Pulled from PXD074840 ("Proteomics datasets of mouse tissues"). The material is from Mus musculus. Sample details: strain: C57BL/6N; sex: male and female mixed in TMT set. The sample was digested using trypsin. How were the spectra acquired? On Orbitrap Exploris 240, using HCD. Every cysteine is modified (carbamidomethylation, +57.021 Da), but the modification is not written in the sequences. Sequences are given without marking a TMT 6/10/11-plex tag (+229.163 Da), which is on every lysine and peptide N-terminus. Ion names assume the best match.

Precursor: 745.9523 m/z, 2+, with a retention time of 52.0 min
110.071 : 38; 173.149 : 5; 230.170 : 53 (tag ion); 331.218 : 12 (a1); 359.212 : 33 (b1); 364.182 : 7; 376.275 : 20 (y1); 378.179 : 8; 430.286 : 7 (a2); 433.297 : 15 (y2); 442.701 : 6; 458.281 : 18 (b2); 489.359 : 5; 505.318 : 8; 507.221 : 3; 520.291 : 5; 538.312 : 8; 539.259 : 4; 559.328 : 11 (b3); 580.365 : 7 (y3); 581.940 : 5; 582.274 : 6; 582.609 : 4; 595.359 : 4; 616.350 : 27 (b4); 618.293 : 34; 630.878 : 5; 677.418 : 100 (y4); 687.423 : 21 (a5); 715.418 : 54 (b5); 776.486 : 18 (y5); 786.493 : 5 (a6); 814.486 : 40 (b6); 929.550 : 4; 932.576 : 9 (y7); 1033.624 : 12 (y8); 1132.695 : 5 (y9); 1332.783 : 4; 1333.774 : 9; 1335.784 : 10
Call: EVTGVVPFGK - 0.99
Precursor mass error: -0.6 ppm
Share of listed intensity explained: 72%
Organism: Mus musculus